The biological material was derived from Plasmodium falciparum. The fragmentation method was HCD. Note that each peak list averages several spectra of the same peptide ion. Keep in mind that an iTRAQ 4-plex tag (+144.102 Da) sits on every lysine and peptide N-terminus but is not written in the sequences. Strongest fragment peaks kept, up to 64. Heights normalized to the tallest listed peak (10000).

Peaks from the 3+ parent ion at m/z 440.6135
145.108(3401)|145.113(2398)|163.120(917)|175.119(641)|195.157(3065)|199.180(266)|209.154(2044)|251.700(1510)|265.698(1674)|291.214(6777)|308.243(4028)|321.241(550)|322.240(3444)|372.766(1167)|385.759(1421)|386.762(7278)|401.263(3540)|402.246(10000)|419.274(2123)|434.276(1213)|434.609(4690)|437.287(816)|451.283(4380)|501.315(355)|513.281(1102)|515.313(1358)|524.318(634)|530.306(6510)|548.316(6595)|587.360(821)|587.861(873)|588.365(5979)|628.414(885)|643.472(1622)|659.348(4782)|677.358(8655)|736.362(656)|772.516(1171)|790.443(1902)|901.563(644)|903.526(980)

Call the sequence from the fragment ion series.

Neutral mass 1318.819 Da (precursor m/z 440.6135, 3+).

Start at 19.018 (water plus a proton) and follow the y series from the C-terminus:
y1 291.214: +272.196 = K(+144.10)
y2 419.274: +128.060 = Q
y3 548.316: +129.042 = E
y4 677.358: +129.042 = E
y5 790.443: +113.085 = L/I
y6 903.526: +113.083 = L/I
What remains between the final y ion and the whole peptide (MH+)? 416.30 = K(+144.10) with the terminal +144.10

We read the b series from the N-terminus, starting from a proton (1.007):
b 643.472: +642.465 = unidentified residues
b 772.516: +129.044 = E
b 901.563: +129.047 = E
The last b ion falls 400.25 short of MH+ minus water, which corresponds to a gap that may be K(+144.10) + Q (this step gives no order)

Peptide matched to the spectrum: KLLEEQK, computed mass 1318.819 Da. The mass differences alone cannot distinguish L from I.

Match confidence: almost certain
Annotated peaks:
402.246	y2-NH3
677.358	y4
386.762	b4(2+)
291.214	y1
548.316	y3
530.306	y3-H2O
659.348	y4-H2O
434.609	prec-H2O(3+)
451.283	b5(2+)
401.263	y2-H2O
322.240	b3(2+)
145.108	cleaved tag
419.274	y2
209.154	b1(2+)
790.443	y5
265.698	b2(2+)
643.472	b3
515.313	b6(2+)
772.516	b4
903.526	y6
901.563	b5